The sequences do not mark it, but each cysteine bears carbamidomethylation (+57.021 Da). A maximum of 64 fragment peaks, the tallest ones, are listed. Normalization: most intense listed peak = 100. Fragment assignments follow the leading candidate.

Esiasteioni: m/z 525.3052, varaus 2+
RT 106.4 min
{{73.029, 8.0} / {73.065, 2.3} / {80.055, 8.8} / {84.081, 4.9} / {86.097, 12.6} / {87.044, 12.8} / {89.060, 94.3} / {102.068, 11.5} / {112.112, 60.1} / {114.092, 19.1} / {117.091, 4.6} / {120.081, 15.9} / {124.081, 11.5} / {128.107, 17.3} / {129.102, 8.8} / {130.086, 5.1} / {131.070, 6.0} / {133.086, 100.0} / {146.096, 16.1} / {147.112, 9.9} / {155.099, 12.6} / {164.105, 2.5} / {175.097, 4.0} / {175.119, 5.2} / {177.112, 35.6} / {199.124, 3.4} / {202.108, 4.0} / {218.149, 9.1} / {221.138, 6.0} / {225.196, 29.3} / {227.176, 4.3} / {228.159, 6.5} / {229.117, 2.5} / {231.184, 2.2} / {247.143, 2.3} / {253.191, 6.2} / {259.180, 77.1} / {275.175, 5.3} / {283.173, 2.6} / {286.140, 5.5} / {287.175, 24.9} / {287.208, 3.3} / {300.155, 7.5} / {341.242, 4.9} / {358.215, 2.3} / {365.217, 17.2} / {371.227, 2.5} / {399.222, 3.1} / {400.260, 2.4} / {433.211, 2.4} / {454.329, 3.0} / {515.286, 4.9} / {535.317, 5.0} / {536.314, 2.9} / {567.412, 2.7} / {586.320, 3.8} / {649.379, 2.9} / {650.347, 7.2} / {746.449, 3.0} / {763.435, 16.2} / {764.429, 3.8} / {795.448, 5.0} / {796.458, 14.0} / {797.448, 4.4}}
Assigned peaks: 147.11 y1 +K; 218.15 y2 +A; 365.22 y3 +F; 535.32 y5 +AV; 650.35 y6 +D; 763.44 y7 +L; 287.18 b2 +(+26)-FL; 400.26 b3 +L; 515.29 b4 +D; 586.32 b5 +A; 129.10 y1-H2O; 130.09 y1-NH3; 146.10 a1; 259.18 a2; 286.14 int. DAV; 300.16 int. LDA; 399.22 int. LDAV; 84.08 K-NH3 immonium; 86.10 L/I immonium; 120.08 F immonium
Suggested sequence: (+26)-FLLDAVFAK
Estimated confidence: 85%
PTMs: an acetaldehyde adduct on the N-terminus
Calculated mass: 1048.5957 Da
Error: +0.1 ppm
Matched intensity: 32%
Cleavages seen: 7 of 8
Protein's organism: Mus musculus
Measured neutral mass: 1048.596 Da

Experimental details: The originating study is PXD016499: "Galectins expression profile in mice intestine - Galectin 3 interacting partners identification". The analysed material came from Mus musculus. Sample details: strain: C57BL/6; material: jejunum enterocytes. The proteins were cleaved with trypsin. Fragmented by HCD.